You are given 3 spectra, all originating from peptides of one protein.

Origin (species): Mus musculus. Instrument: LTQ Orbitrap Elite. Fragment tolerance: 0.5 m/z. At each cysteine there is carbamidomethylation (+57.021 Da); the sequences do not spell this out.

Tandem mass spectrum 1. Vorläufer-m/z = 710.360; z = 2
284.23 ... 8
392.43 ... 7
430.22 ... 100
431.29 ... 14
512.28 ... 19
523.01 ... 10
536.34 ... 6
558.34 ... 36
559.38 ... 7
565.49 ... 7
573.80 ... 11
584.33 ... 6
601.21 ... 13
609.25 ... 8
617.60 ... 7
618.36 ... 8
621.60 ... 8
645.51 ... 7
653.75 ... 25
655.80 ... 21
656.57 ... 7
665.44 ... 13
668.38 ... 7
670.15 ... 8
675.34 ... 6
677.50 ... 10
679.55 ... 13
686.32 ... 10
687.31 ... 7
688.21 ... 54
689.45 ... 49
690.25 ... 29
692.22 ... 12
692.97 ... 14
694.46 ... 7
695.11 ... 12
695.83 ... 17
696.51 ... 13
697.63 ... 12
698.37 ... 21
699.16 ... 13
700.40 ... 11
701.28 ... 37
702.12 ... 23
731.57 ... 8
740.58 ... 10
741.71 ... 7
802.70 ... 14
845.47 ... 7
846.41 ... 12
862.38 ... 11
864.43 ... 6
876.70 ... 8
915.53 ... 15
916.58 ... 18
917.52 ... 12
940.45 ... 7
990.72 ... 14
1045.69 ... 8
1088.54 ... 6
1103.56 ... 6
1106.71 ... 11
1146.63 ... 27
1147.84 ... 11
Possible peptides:
1) LCTENLMKPGTR | 99%
What each peak is: {"430.22": "y4", "431.29": "y4 isotope", "558.34": "y5", "559.38": "y5 isotope", "573.80": "y10++", "601.21": "b5-NH3", "618.36": "b5", "689.45": "y6", "701.28": "prec-H2O++", "731.57": "b6", "802.70": "y7", "845.47": "b7-NH3", "862.38": "b7", "916.58": "y8", "917.52": "y8 isotope", "990.72": "b8", "1045.69": "y9", "1146.63": "y10"}

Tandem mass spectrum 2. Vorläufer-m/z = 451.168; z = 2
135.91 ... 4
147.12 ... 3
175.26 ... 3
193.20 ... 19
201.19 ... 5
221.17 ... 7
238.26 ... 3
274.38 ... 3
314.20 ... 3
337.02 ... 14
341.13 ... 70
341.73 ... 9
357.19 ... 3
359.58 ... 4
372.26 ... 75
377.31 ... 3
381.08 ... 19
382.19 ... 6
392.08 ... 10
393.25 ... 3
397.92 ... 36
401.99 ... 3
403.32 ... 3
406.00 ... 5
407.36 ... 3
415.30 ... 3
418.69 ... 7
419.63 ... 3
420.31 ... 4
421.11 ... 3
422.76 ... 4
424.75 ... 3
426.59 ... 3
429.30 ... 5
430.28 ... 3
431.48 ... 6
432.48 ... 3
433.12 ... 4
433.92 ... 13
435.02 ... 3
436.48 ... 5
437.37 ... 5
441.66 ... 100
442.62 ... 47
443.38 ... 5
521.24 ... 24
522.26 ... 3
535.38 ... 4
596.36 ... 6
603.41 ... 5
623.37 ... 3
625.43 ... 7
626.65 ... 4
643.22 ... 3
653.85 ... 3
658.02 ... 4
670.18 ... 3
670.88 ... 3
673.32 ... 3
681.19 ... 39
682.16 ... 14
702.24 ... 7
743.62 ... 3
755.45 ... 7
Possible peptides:
1) GYCECGR | 99%
What each peak is: {"135.91": "imm. Y", "193.20": "a2", "221.17": "b2", "341.13": "y5++", "381.08": "b3", "382.19": "b3 isotope", "392.08": "y3", "393.25": "y3 isotope", "521.24": "y4", "522.26": "y4 isotope", "670.18": "b5", "681.19": "y5", "682.16": "y5 isotope"}

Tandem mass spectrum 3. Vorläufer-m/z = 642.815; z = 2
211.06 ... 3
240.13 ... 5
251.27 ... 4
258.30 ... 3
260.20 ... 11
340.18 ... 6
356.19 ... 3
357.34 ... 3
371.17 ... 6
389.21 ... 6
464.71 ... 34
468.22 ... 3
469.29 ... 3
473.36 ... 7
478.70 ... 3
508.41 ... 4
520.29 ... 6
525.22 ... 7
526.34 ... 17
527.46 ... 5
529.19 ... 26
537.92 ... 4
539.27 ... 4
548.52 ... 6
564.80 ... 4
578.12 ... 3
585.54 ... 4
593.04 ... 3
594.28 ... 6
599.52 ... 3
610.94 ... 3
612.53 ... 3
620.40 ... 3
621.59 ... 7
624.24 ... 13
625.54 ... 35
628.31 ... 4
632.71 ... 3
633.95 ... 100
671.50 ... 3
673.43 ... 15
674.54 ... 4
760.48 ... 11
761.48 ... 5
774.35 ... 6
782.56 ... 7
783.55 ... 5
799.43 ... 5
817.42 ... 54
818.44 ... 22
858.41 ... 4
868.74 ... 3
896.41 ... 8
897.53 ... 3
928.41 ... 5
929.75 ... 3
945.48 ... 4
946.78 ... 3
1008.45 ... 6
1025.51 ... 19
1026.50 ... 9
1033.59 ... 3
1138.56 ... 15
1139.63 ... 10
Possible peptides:
1) (-17.03)-QVEQGSFHELK | 99%
What each peak is: {"211.06": "b2", "260.20": "y2", "340.18": "b3", "389.21": "y3", "468.22": "b4", "473.36": "y8++", "525.22": "b5", "526.34": "y4", "527.46": "y4 isotope", "594.28": "b6-H2O", "633.95": "prec-H2O++", "673.43": "y5", "674.54": "y5 isotope", "760.48": "y6", "761.48": "y6 isotope", "799.43": "y7-H2O", "817.42": "y7", "818.44": "y7 isotope", "896.41": "b8", "897.53": "b8 isotope", "945.48": "y8", "1008.45": "b9-NH3", "1025.51": "b9", "1026.50": "b9 isotope", "1138.56": "b10", "1139.63": "b10 isotope"}

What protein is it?
Integrin beta-4 (Itgb4, A2A863).